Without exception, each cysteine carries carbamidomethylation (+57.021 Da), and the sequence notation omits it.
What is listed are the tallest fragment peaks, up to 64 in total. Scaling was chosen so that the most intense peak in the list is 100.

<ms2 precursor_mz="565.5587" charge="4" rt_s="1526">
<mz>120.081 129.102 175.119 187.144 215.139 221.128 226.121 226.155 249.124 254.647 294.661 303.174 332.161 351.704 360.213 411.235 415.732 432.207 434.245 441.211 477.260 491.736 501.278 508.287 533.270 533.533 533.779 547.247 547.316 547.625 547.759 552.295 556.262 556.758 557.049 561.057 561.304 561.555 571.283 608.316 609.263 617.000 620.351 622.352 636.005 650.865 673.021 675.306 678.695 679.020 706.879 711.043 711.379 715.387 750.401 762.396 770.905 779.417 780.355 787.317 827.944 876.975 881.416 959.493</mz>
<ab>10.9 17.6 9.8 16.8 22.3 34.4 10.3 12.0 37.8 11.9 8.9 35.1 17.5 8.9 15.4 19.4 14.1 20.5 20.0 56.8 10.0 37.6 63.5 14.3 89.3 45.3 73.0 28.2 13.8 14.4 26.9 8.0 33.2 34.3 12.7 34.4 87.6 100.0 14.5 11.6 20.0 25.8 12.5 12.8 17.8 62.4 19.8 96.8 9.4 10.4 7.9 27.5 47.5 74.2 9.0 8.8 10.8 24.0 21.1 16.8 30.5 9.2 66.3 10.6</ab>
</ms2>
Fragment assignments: 175.119 -> y1 | 620.351 -> y6 | 622.352 -> y11²⁺ | 650.865 -> y12²⁺ | 434.245 -> y12³⁺ | 715.387 -> y13²⁺ | 477.260 -> y13³⁺ | 779.417 -> y14²⁺ | 827.944 -> y15²⁺ | 552.295 -> y15³⁺ | 617.000 -> y17³⁺ | 636.005 -> y18³⁺ | 678.695 -> y19³⁺ | 711.043 -> y20³⁺ | 533.533 -> y20⁴⁺ | 226.155 -> b2 | 411.235 -> b4 | 508.287 -> b5 | 254.647 -> b5²⁺ | 303.174 -> b6²⁺ | 351.704 -> b7²⁺ | 415.732 -> b8²⁺ | 959.493 -> b9 | 706.879 -> y13-NH3²⁺ | 770.905 -> y14-NH3²⁺ | 294.661 -> b6-NH3²⁺ | 561.057 -> prec-H2O⁴⁺ | 561.304 -> prec-NH3⁴⁺ | 533.779 -> y20⁴⁺ 13C | 561.555 -> prec-NH3⁴⁺ 13C | 711.379 -> y20³⁺ 13C
Hits:
1. KPQGPPPQEGNKPQRPPPPGR | 99%
Mods: none
Molecular formula: C99H159N33O28
Theoretical neutral mass: 2258.2032 Da
Precursor error: +1.1 ppm
Matched intensity: 49%
Bonds covered: 12 of 20
Residues the ladder does not order: N11-R15, P16-G20

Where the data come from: Source organism: Homo sapiens. These are HCD spectra.